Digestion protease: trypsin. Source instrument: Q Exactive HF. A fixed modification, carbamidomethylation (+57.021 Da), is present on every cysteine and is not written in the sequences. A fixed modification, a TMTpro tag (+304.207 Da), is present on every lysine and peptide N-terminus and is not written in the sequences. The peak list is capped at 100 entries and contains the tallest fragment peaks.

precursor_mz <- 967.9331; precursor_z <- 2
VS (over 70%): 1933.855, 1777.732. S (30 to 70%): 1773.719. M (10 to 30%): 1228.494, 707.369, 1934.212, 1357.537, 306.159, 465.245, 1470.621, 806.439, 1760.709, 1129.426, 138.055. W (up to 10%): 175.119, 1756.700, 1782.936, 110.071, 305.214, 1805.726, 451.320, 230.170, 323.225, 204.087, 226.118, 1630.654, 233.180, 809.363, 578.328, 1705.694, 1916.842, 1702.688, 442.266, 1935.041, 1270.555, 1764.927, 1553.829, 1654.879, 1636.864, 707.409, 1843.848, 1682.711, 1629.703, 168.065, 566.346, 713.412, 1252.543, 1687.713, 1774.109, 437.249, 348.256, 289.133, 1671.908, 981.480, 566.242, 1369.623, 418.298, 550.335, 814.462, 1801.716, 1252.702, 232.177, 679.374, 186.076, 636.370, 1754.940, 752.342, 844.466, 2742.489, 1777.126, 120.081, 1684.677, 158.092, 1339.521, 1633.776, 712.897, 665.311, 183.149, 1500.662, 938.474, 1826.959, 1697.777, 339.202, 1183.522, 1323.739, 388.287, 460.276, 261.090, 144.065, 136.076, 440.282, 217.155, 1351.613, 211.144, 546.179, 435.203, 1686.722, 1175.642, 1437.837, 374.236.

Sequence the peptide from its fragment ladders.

The precursor at m/z 967.9331 with charge 2+ has a neutral mass of 1933.852 Da.

Here is the y series, read from the C-terminus and starting from water plus a proton (19.018):
y1 175.119: +156.101 = R
y2 306.159: +131.040 = M
y3 435.203: +129.044 = E
y4 566.242: +131.039 = M
y5 665.311: +99.069 = V
y6 752.342: +87.031 = S
y7 809.363: +57.021 = G
y9 1129.426: +320.063 = a gap consistent with C(+57.02) + C(+57.02)
y10 1228.494: +99.068 = V
y11 1357.537: +129.043 = E
y12 1470.621: +113.084 = L/I
How far from the last y ion to MH+? 464.24 = C(+57.02) with the terminal +304.21

b ions read from the N-terminal end; the starting point is a proton (1.007):
b1 465.245: +464.238 = C(+57.02) with the terminal +304.21
b2 578.328: +113.083 = L/I
b3 707.369: +129.041 = E
b4 806.439: +99.070 = V
b(n) 1183.522: +377.083 = residues not identified by this step
b(n) 1270.555: +87.033 = S
b(n) 1369.623: +99.068 = V
b(n) 1500.662: +131.039 = M
b(n) 1629.703: +129.041 = E
MH+ less water exceeds the last b ion by 287.15, corresponding to tentatively M + R, or T + W, order unknown

That gives CLEV<320.063>GSVMEMR; these steps do not settle the rest. L is written for L/I.

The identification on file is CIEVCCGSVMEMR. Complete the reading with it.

320.063: C(+57.02)C(+57.02), 320.061 by calculation
Its calculated mass is 1933.851 Da, and the precursor gives 1933.852.

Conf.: high
Matched peaks:
mz,ion
175.119,y1 +R
306.159,y2 +M
435.203,y3 +E
566.242,y4 +M
665.311,y5 +V
752.342,y6 +S
809.363,y7 +G
1129.426,y9 +CC
1228.494,y10 +V
1357.537,y11 +E
1470.621,y12 +I
465.245,b1 +C
578.328,b2 +I
707.369,b3 +E
806.439,b4 +V
1183.522,b7 +CCG
1270.555,b8 +S
1369.623,b9 +V
1500.662,b10 +M
1629.703,b11 +E
158.092,y1-NH3
289.133,y2-NH3
1339.521,y11-H2O
1252.543,b8-H2O
1351.613,b9-H2O
437.249,a1
550.335,a2
679.374,a3
305.214,tag ion